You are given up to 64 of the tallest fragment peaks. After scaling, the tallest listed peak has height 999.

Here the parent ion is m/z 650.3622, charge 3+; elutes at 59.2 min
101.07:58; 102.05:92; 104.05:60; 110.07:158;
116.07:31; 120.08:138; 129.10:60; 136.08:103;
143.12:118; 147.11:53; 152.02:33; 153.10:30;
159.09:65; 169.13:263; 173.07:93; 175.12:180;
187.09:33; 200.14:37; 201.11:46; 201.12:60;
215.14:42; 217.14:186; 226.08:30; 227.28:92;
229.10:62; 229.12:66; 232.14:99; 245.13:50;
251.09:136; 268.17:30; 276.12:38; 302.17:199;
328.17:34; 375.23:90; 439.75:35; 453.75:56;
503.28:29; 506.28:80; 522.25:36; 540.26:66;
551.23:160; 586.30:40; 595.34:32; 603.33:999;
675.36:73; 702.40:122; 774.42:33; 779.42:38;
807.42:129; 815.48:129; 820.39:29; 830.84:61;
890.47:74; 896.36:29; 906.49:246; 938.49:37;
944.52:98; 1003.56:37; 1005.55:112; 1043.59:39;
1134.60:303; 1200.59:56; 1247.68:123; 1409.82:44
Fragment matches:
603.33 → y5
1134.60 → b11
906.49 → b9
302.17 → y5++
217.14 → a2
175.12 → y1
110.07 → immonium H
815.48 → y7
807.42 → b8
1247.68 → b12
702.40 → y6
1005.55 → b10
944.52 → y8
102.05 → immonium E
375.23 → y3
506.28 → y4
540.26 → b5
229.12 → int VE
229.10 → int PM
104.05 → immonium M
201.12 → int VT
453.75 → b9++
245.13 → b2
201.11 → int PM-CO
1409.82 → y13
586.30 → y5-NH3
1043.59 → y9
779.42 → a8
522.25 → b5-H2O
328.17 → int VPM
595.34 → int PGLVVE
268.17 → int PGL
503.28 → b10++
Suggested sequence: LMASHPGLVVELVPMVTR (very high)
Modified residues: none; Precursor mass error: +0.5 ppm; Share of listed intensity explained: 65%; Bond coverage: 11 of 17; Measured neutral mass: 1948.065 Da; Residues the ladder does not order: L1-M2, A3-H5, P6-L8, V16-T17

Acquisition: Protease: trypsin. Peptides were fragmented with HCD.